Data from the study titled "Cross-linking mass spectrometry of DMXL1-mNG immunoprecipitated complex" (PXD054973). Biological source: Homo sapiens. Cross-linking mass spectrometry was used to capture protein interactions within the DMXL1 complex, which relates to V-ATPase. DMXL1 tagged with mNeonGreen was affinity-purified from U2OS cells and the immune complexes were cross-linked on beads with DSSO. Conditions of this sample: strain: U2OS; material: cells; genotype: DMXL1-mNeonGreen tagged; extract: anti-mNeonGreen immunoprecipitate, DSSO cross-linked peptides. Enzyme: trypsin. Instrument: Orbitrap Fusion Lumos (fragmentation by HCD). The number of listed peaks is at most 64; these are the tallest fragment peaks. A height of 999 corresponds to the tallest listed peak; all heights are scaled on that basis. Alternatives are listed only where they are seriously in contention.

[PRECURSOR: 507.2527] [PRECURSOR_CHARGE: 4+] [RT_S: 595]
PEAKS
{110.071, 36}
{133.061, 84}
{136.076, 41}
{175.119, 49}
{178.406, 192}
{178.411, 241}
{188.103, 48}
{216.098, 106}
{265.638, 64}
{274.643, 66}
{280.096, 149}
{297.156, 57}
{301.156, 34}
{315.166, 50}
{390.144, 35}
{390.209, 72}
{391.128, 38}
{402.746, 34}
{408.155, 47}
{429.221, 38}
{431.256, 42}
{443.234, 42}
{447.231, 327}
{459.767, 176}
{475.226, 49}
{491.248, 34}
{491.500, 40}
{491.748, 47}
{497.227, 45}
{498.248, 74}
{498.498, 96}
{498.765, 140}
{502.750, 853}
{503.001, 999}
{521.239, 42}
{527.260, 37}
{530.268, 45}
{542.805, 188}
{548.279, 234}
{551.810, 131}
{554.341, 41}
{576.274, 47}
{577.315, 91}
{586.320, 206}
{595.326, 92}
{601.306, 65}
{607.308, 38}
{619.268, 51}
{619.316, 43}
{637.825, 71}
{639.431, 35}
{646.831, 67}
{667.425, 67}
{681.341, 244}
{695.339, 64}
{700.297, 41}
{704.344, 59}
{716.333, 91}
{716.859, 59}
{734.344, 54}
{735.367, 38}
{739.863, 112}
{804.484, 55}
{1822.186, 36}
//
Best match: RVLGQLHGGPSSC(+57.02)SATGADR (prob. 90%)
Mods: carbamidomethylation on C13
Mass error: +0.3 ppm
Matched intensity: 44%
Backbone bonds with an ion: 8 of 19
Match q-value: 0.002
Protein match: Lysyl endopeptidase (Q7M135)
Position in protein: 204-223
Taxon: Lysobacter enzymogenes
Measured neutral mass: 2024.982 Da
Order not fixed by the main ion series: R1-Q5, P10-S11, C13-D19
Ion assignments:
175.119 → y1
554.341 → b5
667.425 → b6
804.484 → b7
402.746 → b7²⁺
431.256 → b8²⁺
459.767 → b9²⁺
551.810 → b11²⁺
595.326 → b12²⁺
542.805 → b11-H2O²⁺
586.320 → b12-H2O²⁺
639.431 → a6
502.750 → precursor-H2O⁴⁺
503.001 → precursor-NH3⁴⁺
110.071 → H immonium